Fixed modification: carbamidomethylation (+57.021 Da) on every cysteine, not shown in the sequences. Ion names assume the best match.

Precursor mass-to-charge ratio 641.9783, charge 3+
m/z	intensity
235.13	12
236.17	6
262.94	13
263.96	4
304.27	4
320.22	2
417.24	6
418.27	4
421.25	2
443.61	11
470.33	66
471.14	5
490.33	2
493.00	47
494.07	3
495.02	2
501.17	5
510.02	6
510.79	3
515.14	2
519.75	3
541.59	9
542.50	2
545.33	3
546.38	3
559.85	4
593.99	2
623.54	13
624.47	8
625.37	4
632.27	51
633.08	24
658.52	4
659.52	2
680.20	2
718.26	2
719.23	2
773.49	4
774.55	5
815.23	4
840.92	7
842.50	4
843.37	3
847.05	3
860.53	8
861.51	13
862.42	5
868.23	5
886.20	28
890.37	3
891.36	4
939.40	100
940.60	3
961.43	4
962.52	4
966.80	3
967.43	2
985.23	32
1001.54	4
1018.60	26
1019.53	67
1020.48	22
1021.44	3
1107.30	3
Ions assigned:
939.40  y_9
470.33  y_9^2
493.00  b_12^2
985.23  b_12
886.20  b_11
443.61  b_11^2
541.59  b_13^2
815.23  b_10
891.36  y_19^2
519.75  y_10^2
940.60  y_9 iso1
515.14  b_6
Putative IDs:
* AADDAASAAAAVPPPSGEDLK (90%)
Modifications: none; Matched intensity: 43%; Bond coverage: 6 of 20; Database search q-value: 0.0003; Organism: Oryza sativa; Order taken from the database: D3-A6, S7-A10, P14-K21

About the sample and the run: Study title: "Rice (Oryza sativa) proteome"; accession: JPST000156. Sampled organism(s): Oryza sativa. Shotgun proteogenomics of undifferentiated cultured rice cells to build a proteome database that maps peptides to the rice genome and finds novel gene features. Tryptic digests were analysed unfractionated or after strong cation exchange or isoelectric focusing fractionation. Conditions of this sample: material: undifferentiated cultured cells; extract: tryptic digest; fraction: IEF fraction 1. Peptides were produced with trypsin as the protease. The peptides were measured on LTQ Orbitrap. Fragment masses are of low resolution, good to about 0.5 m/z.